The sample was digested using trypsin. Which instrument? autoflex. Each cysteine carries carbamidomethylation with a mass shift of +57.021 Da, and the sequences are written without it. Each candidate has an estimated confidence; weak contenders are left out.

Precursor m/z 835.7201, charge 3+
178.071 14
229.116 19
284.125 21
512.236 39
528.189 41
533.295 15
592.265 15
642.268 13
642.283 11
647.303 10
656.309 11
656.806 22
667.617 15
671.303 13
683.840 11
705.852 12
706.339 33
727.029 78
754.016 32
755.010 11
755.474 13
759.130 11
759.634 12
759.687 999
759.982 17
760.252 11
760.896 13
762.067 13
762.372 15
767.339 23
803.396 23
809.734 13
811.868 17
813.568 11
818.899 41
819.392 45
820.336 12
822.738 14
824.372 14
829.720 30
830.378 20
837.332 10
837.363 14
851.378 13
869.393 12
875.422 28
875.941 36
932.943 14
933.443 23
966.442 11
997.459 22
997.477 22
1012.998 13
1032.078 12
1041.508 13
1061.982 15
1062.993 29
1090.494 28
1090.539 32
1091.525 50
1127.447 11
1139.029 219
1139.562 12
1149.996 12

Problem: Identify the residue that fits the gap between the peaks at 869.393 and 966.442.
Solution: Observed 97.049, residue mass 97.053, matched to proline (P).

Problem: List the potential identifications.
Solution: DLPGEEDLPEVKPKS[Phospho]EEEGSLK
Confidence in the match: 85%
Not ruled out: DLPGEEDLPEVKPKSEEEGS[Phospho]LK (15%)
The fragments leave the site open.

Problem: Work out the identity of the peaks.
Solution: y5 (533.295), y10 2+ (592.265), y11 2+ +K (656.309), y12 2+ +V (705.852), y14 2+ +PE (818.899), y15 2+ +L (875.422), y16 2+ +D (932.943), y17 2+ +E (997.477), y18 2+ +E (1061.982), y19 2+ +G (1090.494), y20 2+ +P (1139.029), y20 3+ (759.687), b2 +DL (229.116), b5 +PGE (512.236), b8 +EDL (869.393), b9 +P (966.442), y11-H2O 2+ (647.303), y18-H3PO4 2+ (1012.998), y19-H3PO4 2+ (1041.508), b8-H2O (851.378), precursor-H2O 3+ (829.720), int. PGE (284.125), int. PGEED (528.189), y16 2+ iso1 (933.443)